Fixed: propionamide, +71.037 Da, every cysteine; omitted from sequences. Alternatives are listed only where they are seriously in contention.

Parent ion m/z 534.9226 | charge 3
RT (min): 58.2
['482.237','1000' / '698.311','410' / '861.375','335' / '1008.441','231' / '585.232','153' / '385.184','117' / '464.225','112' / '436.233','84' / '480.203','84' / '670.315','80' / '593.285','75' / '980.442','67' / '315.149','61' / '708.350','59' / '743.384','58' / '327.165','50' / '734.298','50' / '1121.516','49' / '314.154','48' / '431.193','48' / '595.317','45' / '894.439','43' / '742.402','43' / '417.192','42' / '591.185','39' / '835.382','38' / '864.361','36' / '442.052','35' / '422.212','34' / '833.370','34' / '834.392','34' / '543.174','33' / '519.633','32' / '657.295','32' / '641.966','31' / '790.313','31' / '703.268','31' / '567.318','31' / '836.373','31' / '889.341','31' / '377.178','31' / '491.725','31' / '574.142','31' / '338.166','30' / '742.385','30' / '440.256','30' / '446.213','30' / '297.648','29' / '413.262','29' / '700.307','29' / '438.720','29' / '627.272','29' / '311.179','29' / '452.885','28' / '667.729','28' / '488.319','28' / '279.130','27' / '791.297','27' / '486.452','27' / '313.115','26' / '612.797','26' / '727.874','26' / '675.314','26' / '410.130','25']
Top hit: VHCCLYFIPATGH
Assignment confidence: 0.99
Calculated mass: 1601.7483 Da | Backbone bonds with an ion: 6 of 12 | Observed mass: 1601.746 Da | Peptide ends: one end was not made by the enzyme | Order not shown by the fragments: V1-C4, A10-H13
Peaks accounted for: PATG internal = 327.17; y4 = 385.18; b6(2+) = 431.19; y5-H2O = 464.23; y5 = 482.24; b4 = 585.23; y6 = 595.32; a5 = 670.32; b5 = 698.31; y7 = 742.39; b6 = 861.38; a7 = 980.44; b7 = 1008.44; b8 = 1121.52

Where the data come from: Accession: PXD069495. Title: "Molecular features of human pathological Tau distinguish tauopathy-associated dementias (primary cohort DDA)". The biological source of the sample is Homo sapiens. Conditions of this sample: material: cerebral cortex; clinical group: Alzheimer disease; extract: sarkosyl-insoluble fraction. The proteins had been digested by trypsin. Mass spectrometer: timsTOF Pro.